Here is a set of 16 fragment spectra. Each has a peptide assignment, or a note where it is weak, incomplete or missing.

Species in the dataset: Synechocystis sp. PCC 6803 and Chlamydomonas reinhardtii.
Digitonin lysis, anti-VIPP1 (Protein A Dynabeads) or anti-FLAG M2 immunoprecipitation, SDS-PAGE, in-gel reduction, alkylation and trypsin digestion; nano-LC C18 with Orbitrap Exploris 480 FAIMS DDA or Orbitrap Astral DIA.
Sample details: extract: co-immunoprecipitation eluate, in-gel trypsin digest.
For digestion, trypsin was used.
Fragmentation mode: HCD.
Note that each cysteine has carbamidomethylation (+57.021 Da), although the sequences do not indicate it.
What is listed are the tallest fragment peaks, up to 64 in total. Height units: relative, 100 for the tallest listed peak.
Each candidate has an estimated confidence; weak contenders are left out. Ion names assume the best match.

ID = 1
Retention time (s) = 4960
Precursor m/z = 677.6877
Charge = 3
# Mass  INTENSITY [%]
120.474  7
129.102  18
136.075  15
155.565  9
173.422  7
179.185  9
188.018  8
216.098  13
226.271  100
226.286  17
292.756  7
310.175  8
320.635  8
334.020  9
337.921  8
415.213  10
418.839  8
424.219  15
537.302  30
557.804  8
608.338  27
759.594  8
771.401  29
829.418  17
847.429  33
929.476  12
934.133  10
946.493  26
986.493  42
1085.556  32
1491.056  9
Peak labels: y2 +YK 310.175, y5 +GGI 537.302, y6 +A 608.338, y7 +Y 771.401, y9 +SQ 986.493, y10 +V 1085.556, b8 847.429, b8++ 424.219, b9 +V 946.493, y1-H2O 129.102, b8-H2O 829.418, b8-H2O++ 415.213, b9-NH3 929.476, internal NT 216.098, imm(Y) 136.075
Candidate: KFADIGNTVVSQYAGGIYK, good
Modifications: none; Calculated monoisotopic mass: 2030.0473 Da; Error: -3.0 ppm; Cleavages seen: 7 of 18; Source protein: Uridine 5'-monophosphate synthase (CHLRE_01g048950v5, A0A2K3E7W9); Location: 345-363

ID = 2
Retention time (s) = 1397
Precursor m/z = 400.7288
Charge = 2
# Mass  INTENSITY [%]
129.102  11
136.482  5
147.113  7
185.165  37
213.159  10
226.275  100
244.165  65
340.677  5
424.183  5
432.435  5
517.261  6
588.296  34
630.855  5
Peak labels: y1 +K 147.113, y2 +P 244.165, y5 +ASD 517.261, y6 +A 588.296, b2 +VI 213.159, y1-H2O 129.102, a2 185.165
Candidate: VIAASDPK, firm
Modifications: none; Calculated monoisotopic mass: 799.4440 Da; Error: -1.1 ppm; Cleavages seen: 4 of 7; Source protein: phosphoribosylaminoimidazole carboxylase (CHLRE_12g503300v5, A8IJJ8); Location: 611-618

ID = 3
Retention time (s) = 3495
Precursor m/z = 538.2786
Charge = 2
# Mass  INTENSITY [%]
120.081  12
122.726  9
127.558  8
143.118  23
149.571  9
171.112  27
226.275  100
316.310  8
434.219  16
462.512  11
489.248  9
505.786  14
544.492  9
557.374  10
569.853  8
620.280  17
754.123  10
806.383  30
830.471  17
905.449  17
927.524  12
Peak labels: y4 434.219, y6 +AD 620.280, y8 +SV 806.383, y9 +V 905.449, b2 +AV 171.112, a2 143.118
Candidate: AVVSVADAMGR, good
Modifications: none; Calculated monoisotopic mass: 1074.5492 Da; Error: -6.1 ppm; Cleavages seen: 4 of 10; Source protein: Uncharacterized protein (CHLRE_12g546600v5, A8IYA1); Location: 327-337

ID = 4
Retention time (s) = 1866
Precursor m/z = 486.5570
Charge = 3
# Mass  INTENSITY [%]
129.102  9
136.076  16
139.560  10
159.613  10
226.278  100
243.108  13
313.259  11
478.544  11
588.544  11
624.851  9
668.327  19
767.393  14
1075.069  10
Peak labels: y5 668.327, y6 +V 767.393, b2 +NQ 243.108, y1-H2O 129.102, imm(Y) 136.076
Candidate: NQAETM(ox)VYQTEK, good
Modifications: oxidation on M6; Calculated monoisotopic mass: 1456.6504 Da; Error: -0.8 ppm; Cleavages seen: 3 of 11

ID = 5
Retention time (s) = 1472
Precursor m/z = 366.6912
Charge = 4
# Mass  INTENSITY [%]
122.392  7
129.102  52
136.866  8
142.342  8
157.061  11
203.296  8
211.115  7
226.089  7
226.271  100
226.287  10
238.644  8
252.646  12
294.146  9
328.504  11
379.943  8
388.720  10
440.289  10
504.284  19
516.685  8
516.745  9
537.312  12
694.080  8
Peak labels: y2 +M(ox)K 294.146, y4 +PL 504.284, y4++ 252.646, y7++ +SGK 388.720, y1-H2O 129.102, y4-CH4SO 440.289
Candidate: SDDKELSGKPLM(ox)K, good
Modifications: oxidation on M12; Calculated monoisotopic mass: 1462.7337 Da; Error: +1.3 ppm; Cleavages seen: 3 of 12; Source protein: Elongation factor Tu, chloroplastic (CHLRE_12g516200v5, A8JHX9); Location: 309-321

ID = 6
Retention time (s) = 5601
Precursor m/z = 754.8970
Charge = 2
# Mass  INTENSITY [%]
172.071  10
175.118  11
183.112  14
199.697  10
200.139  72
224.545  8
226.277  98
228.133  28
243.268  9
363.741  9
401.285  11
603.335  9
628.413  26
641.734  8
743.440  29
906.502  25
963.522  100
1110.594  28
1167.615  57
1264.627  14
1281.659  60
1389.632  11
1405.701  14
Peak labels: y1 +R 175.118, y3 +IL 401.285, y5 +NL 628.413, y6 +D 743.440, y7 +Y 906.502, y8 +G 963.522, y9 +F 1110.594, y10 +G 1167.615, y11 +N 1281.659, b2 +NL 228.133, y11-NH3 1264.627, a2 200.139, internal NG 172.071
Candidate: NLNGFGYDNLILR, firm
Modifications: none; Calculated monoisotopic mass: 1507.7783 Da; Error: +0.7 ppm; Cleavages seen: 9 of 12; Source protein: Eukaryotic translation initiation factor 3 subunit G (CHLRE_06g269450v5, A0A2K3DN75); Location: 261-273

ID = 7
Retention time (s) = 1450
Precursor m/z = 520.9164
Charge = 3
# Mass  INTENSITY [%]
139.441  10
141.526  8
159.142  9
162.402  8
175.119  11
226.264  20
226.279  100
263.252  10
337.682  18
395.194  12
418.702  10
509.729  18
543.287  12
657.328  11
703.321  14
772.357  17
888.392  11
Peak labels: y1 +R 175.119, y5++ 337.682, y6++ +D 395.194, y8++ +ND 509.729, b5 543.287, b6 +N 657.328, b7 +D 772.357
Candidate: RALSDNDDEVRDR, good
Modifications: none; Calculated monoisotopic mass: 1559.7288 Da; Error: -0.9 ppm; Cleavages seen: 5 of 12; Source protein: Coatomer subunit gamma (CHLRE_06g310750v5, A0A2K3DRN1); Location: 530-542

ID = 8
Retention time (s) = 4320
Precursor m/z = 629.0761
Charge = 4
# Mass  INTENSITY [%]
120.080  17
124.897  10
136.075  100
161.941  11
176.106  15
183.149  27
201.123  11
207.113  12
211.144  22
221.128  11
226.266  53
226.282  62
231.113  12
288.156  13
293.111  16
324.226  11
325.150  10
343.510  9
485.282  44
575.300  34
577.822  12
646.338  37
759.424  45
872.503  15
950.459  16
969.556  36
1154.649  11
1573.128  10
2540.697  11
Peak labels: y5 575.300, y5++ 288.156, y6 +A 646.338, y7 +I 759.424, y8 +I 872.503, y9 +P 969.556, y9++ 485.282, y12 +GGA 1154.649, y12++ 577.822, b2-H2O 231.113, b9-H2O 950.459, a2 221.128, internal PI-CO 183.149, internal TV 201.123, internal PI 211.144, internal YE 293.111, internal PII 324.226, imm(F) 120.080, imm(Y) 136.075
Candidate: FTTVSPTYAYEVGGAPIIAPHGHK, good
Modifications: none; Calculated monoisotopic mass: 2512.2751 Da; Error: +0.1 ppm; Cleavages seen: 6 of 23

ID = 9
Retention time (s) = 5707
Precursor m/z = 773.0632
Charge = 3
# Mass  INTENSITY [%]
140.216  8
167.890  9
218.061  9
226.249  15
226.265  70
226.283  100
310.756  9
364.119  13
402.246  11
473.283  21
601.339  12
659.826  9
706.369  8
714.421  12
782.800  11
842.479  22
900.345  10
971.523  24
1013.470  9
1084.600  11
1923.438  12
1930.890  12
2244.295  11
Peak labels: y3 +NIR 402.246, y4 +A 473.283, y5 +Q 601.339, y6 +L 714.421, y7 +Q 842.479, y8 +E 971.523, y9 +L 1084.600, b3 +M(ox)SE 364.119
Candidate: M(ox)SEQVTLQTQALEQLQANIR, good
Modifications: oxidation on M1; Calculated monoisotopic mass: 2316.1744 Da; Error: -2.8 ppm; Cleavages seen: 8 of 19; Source protein: Uncharacterized protein (CHLRE_11g468050v5, A0A2K3D836); Location: 227-246

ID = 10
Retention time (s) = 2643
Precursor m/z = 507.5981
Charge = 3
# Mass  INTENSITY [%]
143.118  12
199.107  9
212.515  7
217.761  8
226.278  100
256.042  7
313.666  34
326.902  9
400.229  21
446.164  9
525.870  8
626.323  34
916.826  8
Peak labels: y4 400.229, y6 +PE 626.323, y6++ 313.666, a2 143.118
Candidate: AVNVTGPGGAAPEGAPR, tentative

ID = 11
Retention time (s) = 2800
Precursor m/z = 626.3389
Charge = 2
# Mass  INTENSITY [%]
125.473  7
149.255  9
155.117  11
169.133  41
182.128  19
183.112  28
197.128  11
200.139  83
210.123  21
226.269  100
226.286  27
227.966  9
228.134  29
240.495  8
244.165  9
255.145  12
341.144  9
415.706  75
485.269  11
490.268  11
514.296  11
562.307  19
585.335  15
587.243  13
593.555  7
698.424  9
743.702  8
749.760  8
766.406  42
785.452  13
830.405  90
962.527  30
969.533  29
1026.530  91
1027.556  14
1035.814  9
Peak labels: y2 +PK 244.165, y6 514.296, y7 +A 585.335, y8 +L 698.424, y9 +S 785.452, y11 +PS 969.533, y11++ 485.269, y13++ +PG 562.307
Candidate: AGPGPSSLAAAAGPK, good
Modifications: none; Calculated monoisotopic mass: 1250.6619 Da; Error: +1.1 ppm; Cleavages seen: 7 of 14; Source protein: ubiquitinyl hydrolase 1 (CHLRE_14g629300v5, A0A2K3CYM2); Location: 64-78

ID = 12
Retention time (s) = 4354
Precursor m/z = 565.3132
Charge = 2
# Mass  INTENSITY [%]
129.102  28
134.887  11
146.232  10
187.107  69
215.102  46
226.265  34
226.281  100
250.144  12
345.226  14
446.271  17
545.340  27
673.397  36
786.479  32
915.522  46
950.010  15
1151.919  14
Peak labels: y3 +GIR 345.226, y4 +T 446.271, y5 +V 545.340, y6 +Q 673.397, y7 +L 786.479, y8 +E 915.522, b2 +DV 215.102, a2 187.107
Candidate: DVELQVTGIR, firm
Modifications: none; Calculated monoisotopic mass: 1128.6139 Da; Error: -1.8 ppm; Cleavages seen: 6 of 9; Source protein: aspartate--tRNA ligase (CHLRE_06g279150v5, A8J1X8); Location: 175-184

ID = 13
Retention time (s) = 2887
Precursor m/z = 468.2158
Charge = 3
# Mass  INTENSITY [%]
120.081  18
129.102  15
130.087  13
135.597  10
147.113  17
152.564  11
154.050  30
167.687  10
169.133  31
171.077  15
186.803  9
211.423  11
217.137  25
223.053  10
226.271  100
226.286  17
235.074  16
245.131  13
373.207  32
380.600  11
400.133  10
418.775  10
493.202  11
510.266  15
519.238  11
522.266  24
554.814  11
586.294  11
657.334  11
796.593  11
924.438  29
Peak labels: y1 +K 147.113, y3 +PE 373.207, y4 +H 510.266, y8 924.438, b2 +SM(ox) 235.074, y1-H2O 129.102, y1-NH3 130.087, y9-H2O++ 519.238, b2-CH4SO 171.077, internal EHPE 493.202
Candidate: SM(ox)LMDAVEHPEK, good
Modifications: oxidation on M2; Calculated monoisotopic mass: 1401.6268 Da; Error: -0.9 ppm; Cleavages seen: 5 of 11

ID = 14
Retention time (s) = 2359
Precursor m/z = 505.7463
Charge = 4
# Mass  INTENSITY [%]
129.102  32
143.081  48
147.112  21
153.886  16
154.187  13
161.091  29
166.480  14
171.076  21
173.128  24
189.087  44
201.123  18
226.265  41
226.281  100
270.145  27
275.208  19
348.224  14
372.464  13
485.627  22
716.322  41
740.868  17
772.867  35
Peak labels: y1 +K 147.112, y2 +K 275.208, y12++ 716.322, y13++ +L 772.867, b2 +ST 189.087, y1-H2O 129.102, y13-CH4SO++ 740.868, b2-H2O 171.076, a2 161.091
Candidate: STSSLLTNIHM(ox)DQGEDKK, good
Modifications: oxidation on M11; Calculated monoisotopic mass: 2018.9579 Da; Error: -0.9 ppm; Cleavages seen: 5 of 17; Source protein: DNA-directed RNA polymerase subunit beta'' (rpoC2, Q7PCJ6); Location: 2254-2271

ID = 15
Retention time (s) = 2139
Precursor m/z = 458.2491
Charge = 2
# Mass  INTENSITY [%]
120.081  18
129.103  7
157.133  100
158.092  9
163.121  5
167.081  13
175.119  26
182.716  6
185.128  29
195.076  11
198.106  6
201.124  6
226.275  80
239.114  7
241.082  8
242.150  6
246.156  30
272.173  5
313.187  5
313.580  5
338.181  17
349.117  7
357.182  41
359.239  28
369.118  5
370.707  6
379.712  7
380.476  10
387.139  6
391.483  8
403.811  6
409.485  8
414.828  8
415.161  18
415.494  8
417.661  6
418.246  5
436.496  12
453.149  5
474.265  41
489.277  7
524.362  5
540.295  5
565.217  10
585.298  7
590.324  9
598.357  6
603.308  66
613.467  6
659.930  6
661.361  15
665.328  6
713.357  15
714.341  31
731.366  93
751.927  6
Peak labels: y1 +R 175.119, y2 +A 246.156, y3 +I 359.239, y4 +D 474.265, y5 +E 603.308, y6 +Q 731.366, b2 +AL 185.128, b3 +Q 313.187, y1-NH3 158.092, y5-H2O 585.298, y6-H2O 713.357, y6-NH3 714.341, y6-H2O++ 357.182, a2 157.133, internal LQ 242.150
Candidate: ALQEDIAR, firm
Modifications: none; Calculated monoisotopic mass: 914.4821 Da; Error: +1.6 ppm; Cleavages seen: 6 of 7; Source protein: C2 NT-type domain-containing protein (CHLRE_09g392655v5, A0A2K3DEA8); Location: 710-717

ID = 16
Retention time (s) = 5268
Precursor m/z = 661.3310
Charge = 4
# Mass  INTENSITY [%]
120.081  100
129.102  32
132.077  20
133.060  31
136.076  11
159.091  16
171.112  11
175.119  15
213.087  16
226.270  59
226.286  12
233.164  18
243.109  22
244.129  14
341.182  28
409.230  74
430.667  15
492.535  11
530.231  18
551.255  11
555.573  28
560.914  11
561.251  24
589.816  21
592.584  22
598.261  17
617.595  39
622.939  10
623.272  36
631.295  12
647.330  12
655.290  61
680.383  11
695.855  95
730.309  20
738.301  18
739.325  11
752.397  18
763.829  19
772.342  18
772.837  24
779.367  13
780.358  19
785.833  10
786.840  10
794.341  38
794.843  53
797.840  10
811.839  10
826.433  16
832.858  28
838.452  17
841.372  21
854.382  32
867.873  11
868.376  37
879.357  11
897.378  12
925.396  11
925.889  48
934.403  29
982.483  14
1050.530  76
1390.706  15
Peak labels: y1 +R 175.119, y3 +PH 409.230, y6 +SAI 680.383, y8 +GT 838.452, y10 +PD 1050.530, y11++ +K 589.816, y12++ +D 647.330, y13 +P 1390.706, y13++ 695.855, y14++ +L 752.397, b2 +NQ 243.109, b7 879.357, internal PDK 341.182, imm(F) 120.081, imm(Y) 136.076, imm(W) 159.091
Candidate: NQYGTWELFLPDKPDGTSAIPHR, firm
Modifications: none; Calculated monoisotopic mass: 2641.2925 Da; Error: +0.9 ppm; Cleavages seen: 11 of 22; Source protein: 1,4-alpha-glucan branching enzyme (CHLRE_10g444700v5, A0A2K3DAR1); Location: 232-254